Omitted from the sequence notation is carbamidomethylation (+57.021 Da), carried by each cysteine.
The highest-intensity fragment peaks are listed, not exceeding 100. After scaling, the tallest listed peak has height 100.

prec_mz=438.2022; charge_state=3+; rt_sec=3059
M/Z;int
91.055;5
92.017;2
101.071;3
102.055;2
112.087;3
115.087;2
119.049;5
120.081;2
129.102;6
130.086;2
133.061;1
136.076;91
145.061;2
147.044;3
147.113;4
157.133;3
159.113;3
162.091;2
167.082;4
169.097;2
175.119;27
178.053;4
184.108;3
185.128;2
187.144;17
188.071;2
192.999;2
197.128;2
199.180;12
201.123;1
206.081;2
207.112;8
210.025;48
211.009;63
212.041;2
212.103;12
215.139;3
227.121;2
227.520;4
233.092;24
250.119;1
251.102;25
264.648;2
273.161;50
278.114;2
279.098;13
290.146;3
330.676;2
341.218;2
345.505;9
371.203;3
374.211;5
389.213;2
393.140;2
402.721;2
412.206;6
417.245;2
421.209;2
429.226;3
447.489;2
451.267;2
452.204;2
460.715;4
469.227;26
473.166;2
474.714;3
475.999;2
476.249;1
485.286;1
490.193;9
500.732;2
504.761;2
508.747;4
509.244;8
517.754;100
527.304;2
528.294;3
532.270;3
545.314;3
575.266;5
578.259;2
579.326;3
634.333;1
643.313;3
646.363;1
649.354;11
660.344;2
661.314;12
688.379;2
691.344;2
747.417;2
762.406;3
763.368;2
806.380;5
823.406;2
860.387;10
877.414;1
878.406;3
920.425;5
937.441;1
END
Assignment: YDPNYDVRDR, very high
Chemical formula: C56H81N17O20 | Share of listed intensity explained: 56% | Bonds covered: 8 of 9 | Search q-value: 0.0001 | Observed mass: 1311.585 Da
Peak assignments: [(175.119, "y1"), (290.146, "y2"), (545.314, "y4"), (273.161, "y4^2"), (660.344, "y5"), (330.676, "y5^2"), (823.406, "y6"), (412.206, "y6^2"), (937.441, "y7"), (469.227, "y7^2"), (517.754, "y8^2"), (345.505, "y8^3"), (575.266, "y9^2"), (279.098, "b2"), (490.193, "b4"), (527.304, "y4-H2O"), (528.294, "y4-NH3"), (264.648, "y4-NH3^2"), (643.313, "y5-NH3"), (806.380, "y6-NH3"), (920.425, "y7-NH3"), (460.715, "y7-NH3^2"), (508.747, "y8-H2O^2"), (509.244, "y8-NH3^2"), (473.166, "b4-NH3"), (251.102, "a2"), (184.108, "int(PN-CO)"), (212.103, "int(PN)"), (250.119, "int(NY-CO)"), (278.114, "int(NY)"), (371.203, "int(DVR)"), (393.140, "int(NYD)"), (112.087, "immonium R-NH3"), (136.076, "immonium Y")]

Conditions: Sample species: Drosophila melanogaster. Sample details: material: whole adult flies; extract: anti-GFP immunoprecipitate. The proteins underwent trypsin digestion. Spectra were acquired on Q Exactive.